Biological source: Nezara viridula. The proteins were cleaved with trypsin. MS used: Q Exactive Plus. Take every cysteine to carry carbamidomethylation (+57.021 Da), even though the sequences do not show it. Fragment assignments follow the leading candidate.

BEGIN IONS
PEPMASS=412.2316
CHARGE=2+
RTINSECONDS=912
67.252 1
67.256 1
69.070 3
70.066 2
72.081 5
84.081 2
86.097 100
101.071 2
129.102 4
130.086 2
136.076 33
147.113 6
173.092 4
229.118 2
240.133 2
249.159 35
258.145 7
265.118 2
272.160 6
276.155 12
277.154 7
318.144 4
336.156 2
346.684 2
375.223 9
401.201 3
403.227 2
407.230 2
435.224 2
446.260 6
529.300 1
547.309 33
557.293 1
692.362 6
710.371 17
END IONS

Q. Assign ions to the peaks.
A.
- 72.081: immonium V
- 84.081: immonium K-NH3
- 86.097: immonium L/I
- 129.102: y1-H2O
- 130.086: y1-NH3
- 136.076: immonium Y
- 147.113: y1
- 173.092: internal TA
- 229.118: internal VE
- 249.159: a2
- 258.145: y2-H2O
- 265.118: internal YT
- 272.160: internal TAV
- 276.155: y2
- 277.154: b2
- 318.144: internal YTA-H2O
- 336.156: internal YTA
- 346.684: y6-H2O^2+
- 375.223: y3
- 401.201: internal TAVE
- 403.227: parent-H2O^2+
- 435.224: internal YTAV
- 446.260: y4
- 529.300: y5-H2O
- 547.309: y5
- 692.362: y6-H2O
- 710.371: y6

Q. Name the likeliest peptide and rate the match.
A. IYTAVEK - near certain, 99%

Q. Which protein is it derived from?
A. Enolase (NEZAVI_LOCUS12831, A0A9P0HMG5), residues 346 to 352.